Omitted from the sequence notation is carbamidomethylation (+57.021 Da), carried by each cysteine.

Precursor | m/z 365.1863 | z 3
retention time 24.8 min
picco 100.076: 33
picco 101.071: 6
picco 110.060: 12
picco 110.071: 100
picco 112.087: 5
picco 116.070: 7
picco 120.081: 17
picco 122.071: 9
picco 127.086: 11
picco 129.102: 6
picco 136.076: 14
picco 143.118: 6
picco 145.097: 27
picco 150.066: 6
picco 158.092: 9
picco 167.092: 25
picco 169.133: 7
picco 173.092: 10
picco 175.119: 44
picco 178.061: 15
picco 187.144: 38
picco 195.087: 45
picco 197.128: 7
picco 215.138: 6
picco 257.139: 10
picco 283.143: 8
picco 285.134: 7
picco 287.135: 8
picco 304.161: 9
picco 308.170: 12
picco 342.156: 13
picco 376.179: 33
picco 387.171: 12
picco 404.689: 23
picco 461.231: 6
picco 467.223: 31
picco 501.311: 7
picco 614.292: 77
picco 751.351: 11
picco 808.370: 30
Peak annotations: 175.119 [y1], 304.161 [y2], 467.223 [y3], 614.292 [y4], 751.351 [y5], 376.179 [y5++], 808.370 [y6], 404.689 [y6++], 461.231 [y7++], 173.092 [b2], 158.092 [y1-NH3], 287.135 [y2-NH3], 145.097 [a2], 167.092 [int GH-CO], 187.144 [int TL-CO], 195.087 [int GH], 197.128 [int TL-H2O], 215.138 [int TL], 257.139 [int HF-CO], 285.134 [int HF], 308.170 [int LGH], 342.156 [int GHF], 110.071 [immonium H], 112.087 [immonium R-NH3], 120.081 [immonium F], 136.076 [immonium Y]
Rank 1: ATLGHFYER (99%)
Formula: C50H72N14O14 | Calculated monoisotopic mass: 1092.5352 Da | Precursor error: +1.7 ppm | Intensity explained: 81% | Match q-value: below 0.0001 | Observed mass: 1092.537 Da | Stretches of unproven order: A1-T2

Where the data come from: The sample under study is from Homo sapiens. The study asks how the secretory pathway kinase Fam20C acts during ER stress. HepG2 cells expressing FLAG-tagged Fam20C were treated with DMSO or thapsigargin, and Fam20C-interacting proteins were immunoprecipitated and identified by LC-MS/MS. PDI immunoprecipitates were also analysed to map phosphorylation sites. Conditions of this sample: strain: HepG2; material: cells; genotype: FLAG-tagged Fam20C overexpression; extract: anti-FLAG immunoprecipitation, in-gel digest. The proteins had been digested by trypsin. Acquired on Q Exactive with HCD.